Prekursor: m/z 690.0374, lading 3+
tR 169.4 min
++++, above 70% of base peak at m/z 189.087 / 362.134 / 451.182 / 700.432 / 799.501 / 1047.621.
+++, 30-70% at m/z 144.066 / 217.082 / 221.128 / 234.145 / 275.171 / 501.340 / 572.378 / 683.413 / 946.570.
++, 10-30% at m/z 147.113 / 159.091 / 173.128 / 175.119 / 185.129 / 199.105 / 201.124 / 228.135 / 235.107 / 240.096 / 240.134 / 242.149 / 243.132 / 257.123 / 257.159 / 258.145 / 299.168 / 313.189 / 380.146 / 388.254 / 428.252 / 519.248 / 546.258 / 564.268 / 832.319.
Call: DTYALEQSLTFVQALIQK
Estimated probability: 99%
Other contenders: -
Modifications: none
Elemental formula: C94H150N22O30
Monoisotopic mass: 2067.0888 Da
Error: +0.7 ppm
Cleavages seen: 13 of 17
Species: Mus musculus
Order not fixed by the main ion series: D1-T2, E6-L9
Peak labels:
y1: 147.11
y2: 275.17
y3: 388.25
y4: 501.34
y5: 572.38
y6: 700.43
y7: 799.50
y8: 946.57
y9: 1047.62
b2: 217.08
b3: 380.15
b4: 451.18
b5: 564.27
y2-H2O: 257.16
y2-NH3: 258.15
y6-NH3: 683.41
b3-H2O: 362.13
b5-H2O: 546.26
a2: 189.09
int. SL-CO: 173.13
int. AL: 185.13
int. SL: 201.12
int. VQ: 228.14
int. YA: 235.11
int. IQ: 242.15
int. LE: 243.13
int. QAL: 313.19

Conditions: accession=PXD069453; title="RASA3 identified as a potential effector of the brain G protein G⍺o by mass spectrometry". The sample was sourced from Mus musculus. Sample conditions: material: whole brain lysate immunoprecipitate; treatment: anti-Gαo IP, GDP; dose: 100 µM nucleotide; extract: gel plug in-gel tryptic digest. Proteins were cut into peptides with trypsin. These are HCD spectra acquired on Q Exactive Plus.